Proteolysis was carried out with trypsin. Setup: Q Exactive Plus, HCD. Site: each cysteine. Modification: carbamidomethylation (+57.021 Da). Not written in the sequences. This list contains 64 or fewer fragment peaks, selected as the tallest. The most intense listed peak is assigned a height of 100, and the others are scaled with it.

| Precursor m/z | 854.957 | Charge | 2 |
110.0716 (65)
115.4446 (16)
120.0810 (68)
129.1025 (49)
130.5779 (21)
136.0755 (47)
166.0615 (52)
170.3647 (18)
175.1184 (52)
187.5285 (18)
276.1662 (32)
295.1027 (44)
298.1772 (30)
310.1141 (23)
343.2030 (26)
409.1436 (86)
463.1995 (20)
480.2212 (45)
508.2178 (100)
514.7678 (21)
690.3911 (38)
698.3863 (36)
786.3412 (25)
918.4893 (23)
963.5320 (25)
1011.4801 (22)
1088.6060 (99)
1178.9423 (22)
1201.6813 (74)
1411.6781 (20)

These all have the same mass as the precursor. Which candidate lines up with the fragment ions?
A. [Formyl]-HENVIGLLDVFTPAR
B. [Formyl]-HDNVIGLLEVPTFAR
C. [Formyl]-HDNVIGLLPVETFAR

Select A ([Formyl]-HENVIGLLDVFTPAR).

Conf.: strong
Identified fragments:
- immonium H, 110.07
- immonium F, 120.08
- b1, 166.06
- y1, 175.12
- b2, 295.10
- y3, 343.20
- b3, 409.14
- a4, 480.22
- b4, 508.22
- y6, 690.39
- y8, 918.49
- y10, 1088.61
- y11, 1201.68